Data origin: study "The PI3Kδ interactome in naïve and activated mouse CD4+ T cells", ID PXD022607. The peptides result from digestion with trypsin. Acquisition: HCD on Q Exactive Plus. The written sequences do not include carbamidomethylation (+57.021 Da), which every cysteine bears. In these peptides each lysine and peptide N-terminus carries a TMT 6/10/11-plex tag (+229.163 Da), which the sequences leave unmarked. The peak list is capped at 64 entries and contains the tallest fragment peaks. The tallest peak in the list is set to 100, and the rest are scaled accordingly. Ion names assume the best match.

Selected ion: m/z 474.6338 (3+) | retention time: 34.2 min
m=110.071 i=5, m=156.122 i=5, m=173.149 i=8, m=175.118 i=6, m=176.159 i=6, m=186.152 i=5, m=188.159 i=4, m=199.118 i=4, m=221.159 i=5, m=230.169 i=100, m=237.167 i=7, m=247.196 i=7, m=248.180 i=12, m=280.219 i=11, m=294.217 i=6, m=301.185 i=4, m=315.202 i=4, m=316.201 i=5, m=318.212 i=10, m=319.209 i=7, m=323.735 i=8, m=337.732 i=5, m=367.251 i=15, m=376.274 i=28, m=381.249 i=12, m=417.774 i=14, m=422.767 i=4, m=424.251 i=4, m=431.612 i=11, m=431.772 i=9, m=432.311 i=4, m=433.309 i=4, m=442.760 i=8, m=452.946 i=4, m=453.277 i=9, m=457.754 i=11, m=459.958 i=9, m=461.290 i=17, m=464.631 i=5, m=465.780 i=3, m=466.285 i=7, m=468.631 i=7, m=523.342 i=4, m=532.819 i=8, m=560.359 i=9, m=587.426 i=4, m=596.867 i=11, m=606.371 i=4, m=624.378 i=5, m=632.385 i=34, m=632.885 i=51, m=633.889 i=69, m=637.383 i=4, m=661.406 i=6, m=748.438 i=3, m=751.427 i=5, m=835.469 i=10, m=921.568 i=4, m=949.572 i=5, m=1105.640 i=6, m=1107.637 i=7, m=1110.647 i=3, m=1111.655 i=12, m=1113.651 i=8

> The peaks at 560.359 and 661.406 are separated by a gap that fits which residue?
The separation is 101.047, consistent with threonine (T) at residue mass 101.048.

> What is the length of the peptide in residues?
The peptide is 7 residues long.

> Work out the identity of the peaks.
376.274  y1
237.167  y2 2+
560.359  y3
661.406  y4
748.438  y5
835.469  y6
587.426  b1
294.217  b1 2+
337.732  b2 2+
381.249  b3 2+
431.772  b4 2+
949.572  b5
422.767  b4-H2O 2+
466.285  b5-H2O 2+
921.568  a5
468.631  p-H2O 3+
230.169  cleaved tag

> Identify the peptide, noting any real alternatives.
KSSTSPK
Confidence: 99%

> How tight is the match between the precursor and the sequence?
That is an error of -4.4 ppm, since the calculated m/z is 474.6359.